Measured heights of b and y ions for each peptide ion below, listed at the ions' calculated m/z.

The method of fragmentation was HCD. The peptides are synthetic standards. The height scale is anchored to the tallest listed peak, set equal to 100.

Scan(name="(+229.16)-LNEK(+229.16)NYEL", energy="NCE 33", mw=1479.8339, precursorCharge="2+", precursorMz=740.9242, moz=[261.145, 343.254, 457.297, 472.302, 529.324, 586.340, 610.856, 675.377, 895.509, 943.598, 1024.551, 1057.641, 1138.594], h=[1, 23, 8, 15, 33, 14, 40, 100, 12, 2, 6, 2, 19], label=["y2", "b1", "b2", "b4(2+)", "b5(2+)", "b3", "b6(2+)", "b7(2+)", "y5", "b4", "y6", "b5", "y7"])

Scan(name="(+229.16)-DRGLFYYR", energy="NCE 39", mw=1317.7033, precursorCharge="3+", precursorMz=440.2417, moz=[175.119, 251.126, 251.153, 279.664, 324.661, 336.206, 338.182, 345.197, 409.740, 487.764, 491.271, 501.246, 558.320, 572.803, 648.314, 671.404, 761.398, 818.420, 981.536], h=[100, 2, 32, 12, 3, 18, 43, 25, 52, 25, 31, 58, 1, 8, 42, 2, 6, 15, 2], label=["y1", "y3(2+)", "b2(2+)", "b3(2+)", "y4(2+)", "b4(2+)", "y2", "b1", "b5(2+)", "y7(2+)", "b6(2+)", "y3", "b3", "b7(2+)", "y4", "b4", "y5", "y6", "b6"])

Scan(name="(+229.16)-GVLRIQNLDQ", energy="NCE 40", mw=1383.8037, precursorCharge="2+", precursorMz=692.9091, moz=[147.076, 262.103, 287.192, 384.768, 386.260, 448.798, 499.344, 505.819, 562.361, 619.875, 655.445, 768.529, 886.474, 896.588, 999.558, 1010.631, 1098.627, 1238.742], h=[10, 9, 12, 1, 30, 8, 23, 24, 9, 100, 4, 4, 2, 3, 4, 8, 4, 3], label=["y1", "y2", "b1", "b5(2+)", "b2", "b6(2+)", "b3", "b7(2+)", "b8(2+)", "b9(2+)", "b4", "b5", "y7", "b6", "y8", "b7", "y9", "b9"])

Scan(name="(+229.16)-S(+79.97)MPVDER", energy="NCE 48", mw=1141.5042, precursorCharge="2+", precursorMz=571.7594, moz=[175.119, 304.162, 308.158, 397.169, 419.188, 518.257, 528.209, 615.310, 746.350], h=[72, 100, 1, 10, 4, 1, 2, 8, 2], label=["y1", "y2", "y5(2+)", "b1", "y3", "y4", "b2", "y5", "y6"])

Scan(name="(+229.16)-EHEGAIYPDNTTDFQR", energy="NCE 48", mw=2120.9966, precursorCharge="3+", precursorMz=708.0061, moz=[175.119, 248.639, 303.178, 313.161, 341.672, 359.213, 377.190, 450.246, 496.272, 565.273, 625.314, 666.321, 682.336, 753.373, 767.368, 866.457, 881.411, 882.403, 996.438, 1093.491], h=[28, 26, 5, 35, 100, 39, 15, 29, 46, 4, 16, 5, 35, 25, 3, 3, 8, 3, 3, 4], label=["y1", "b2(2+)", "y2", "b3(2+)", "b4(2+)", "b1", "b5(2+)", "y3", "b2", "y4", "b3", "y5", "b4", "b5", "y6", "b6", "y7", "y15(2+)", "y8", "y9"])

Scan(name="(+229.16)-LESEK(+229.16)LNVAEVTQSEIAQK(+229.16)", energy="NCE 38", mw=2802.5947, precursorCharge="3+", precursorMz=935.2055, moz=[343.254, 376.276, 472.297, 504.334, 523.318, 559.329, 575.371, 579.860, 636.882, 686.416, 688.371, 688.456, 721.935, 786.456, 817.498, 835.990, 886.514, 904.530, 950.543, 1032.589, 1045.629, 1058.581, 1133.636, 1158.714, 1232.705, 1272.756, 1371.825, 1432.785, 1442.862, 1571.905], h=[28, 68, 32, 41, 20, 14, 64, 19, 100, 44, 13, 17, 49, 65, 12, 13, 10, 22, 5, 8, 13, 4, 10, 6, 5, 18, 7, 4, 5, 7], label=["b1", "y1", "b2", "y2", "b5(2+)", "b3", "y3", "b6(2+)", "b7(2+)", "b8(2+)", "b4", "y4", "b9(2+)", "b10(2+)", "y5", "b11(2+)", "b12(2+)", "y6", "b13(2+)", "y7", "b5", "b15(2+)", "y8", "b6", "y9", "b7", "b8", "y11", "b9", "b10"])

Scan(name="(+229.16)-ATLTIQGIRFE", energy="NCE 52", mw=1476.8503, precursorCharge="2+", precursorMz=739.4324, moz=[148.060, 295.129, 301.207, 402.255, 451.230, 515.339, 564.314, 616.387, 621.336, 729.471, 749.394, 857.529, 862.478, 914.551, 963.526], h=[8, 17, 72, 99, 9, 82, 2, 100, 8, 14, 4, 7, 4, 4, 3], label=["y1", "y2", "b1", "b2", "y3", "b3", "y4", "b4", "y5", "b5", "y6", "b6", "y7", "b7", "y8"])

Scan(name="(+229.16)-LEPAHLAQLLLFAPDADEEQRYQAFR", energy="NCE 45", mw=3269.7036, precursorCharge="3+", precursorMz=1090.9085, moz=[175.119, 322.187, 343.254, 389.226, 393.224, 445.768, 472.297, 481.287, 484.757, 521.283, 545.316, 549.278, 569.350, 601.858, 613.799, 640.387, 658.400, 684.346, 706.831, 777.446, 848.390, 890.530, 961.567, 968.506, 1089.625, 1097.549, 1202.709, 1226.591, 1315.794, 1412.655], h=[27, 11, 32, 93, 7, 36, 55, 33, 5, 8, 29, 3, 13, 6, 7, 100, 1, 13, 5, 30, 1, 8, 7, 2, 6, 1, 2, 2, 1, 1], label=["y1", "y2", "b1", "b5(2+)", "y3", "b6(2+)", "b2", "b7(2+)", "y7(2+)", "y4", "b8(2+)", "y8(2+)", "b3", "b9(2+)", "y9(2+)", "b4", "b10(2+)", "y5", "y11(2+)", "b5", "y14(2+)", "b6", "b7", "y7", "b8", "y8", "b9", "y9", "b10", "y11"])

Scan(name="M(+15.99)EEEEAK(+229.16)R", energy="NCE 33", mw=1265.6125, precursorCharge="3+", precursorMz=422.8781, moz=[175.119, 266.692, 277.085, 302.211, 366.732, 406.128, 431.253, 495.775, 560.296], h=[23, 9, 5, 47, 43, 2, 73, 100, 63], label=["y1", "y2(2+)", "b2", "y3(2+)", "y4(2+)", "b3", "y5(2+)", "y6(2+)", "y7(2+)"])

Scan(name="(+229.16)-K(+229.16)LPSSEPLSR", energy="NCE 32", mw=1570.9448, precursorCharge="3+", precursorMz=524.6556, moz=[175.119, 262.151, 294.218, 350.760, 436.727, 442.802, 472.288, 486.318, 550.839, 587.428, 599.366, 601.330, 655.908, 688.362, 699.424, 775.394, 872.447, 985.531, 1100.672], h=[44, 4, 41, 60, 3, 9, 64, 15, 100, 15, 30, 4, 28, 10, 29, 14, 76, 13, 5], label=["y1", "y2", "b1(2+)", "b2(2+)", "y8(2+)", "b4(2+)", "y4", "b5(2+)", "b6(2+)", "b1", "b7(2+)", "y5", "b8(2+)", "y6", "b9(2+)", "y7", "y8", "y9", "b6"])

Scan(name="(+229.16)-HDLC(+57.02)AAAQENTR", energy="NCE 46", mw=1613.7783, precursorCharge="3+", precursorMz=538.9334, moz=[175.119, 184.118, 241.632, 276.167, 298.174, 367.229, 378.189, 390.210, 482.256, 519.252, 595.340, 647.311, 718.348, 755.371, 789.385, 826.408, 860.422, 1020.453], h=[12, 12, 26, 5, 9, 24, 7, 10, 100, 11, 29, 10, 16, 7, 10, 3, 6, 1], label=["y1", "b1(2+)", "b2(2+)", "y2", "b3(2+)", "b1", "b4(2+)", "y3", "b2", "y4", "b3", "y5", "y6", "b4", "y7", "b5", "y8", "y9"])

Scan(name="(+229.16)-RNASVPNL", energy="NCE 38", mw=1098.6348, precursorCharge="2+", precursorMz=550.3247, moz=[132.102, 246.145, 329.695, 343.198, 379.230, 386.271, 427.756, 484.777, 500.314, 658.383, 757.452, 968.547], h=[10, 37, 60, 100, 52, 12, 46, 68, 5, 54, 92, 8], label=["y1", "y2", "b4(2+)", "y3", "b5(2+)", "b1", "b6(2+)", "b7(2+)", "b2", "b4", "b5", "b7"])

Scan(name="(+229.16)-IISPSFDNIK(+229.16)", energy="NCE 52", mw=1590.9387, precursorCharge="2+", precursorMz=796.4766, moz=[343.254, 376.276, 456.338, 489.360, 543.370, 603.403, 727.455], h=[100, 25, 19, 5, 7, 3, 1], label=["b1", "y1", "b2", "y2", "b3", "y3", "b5"])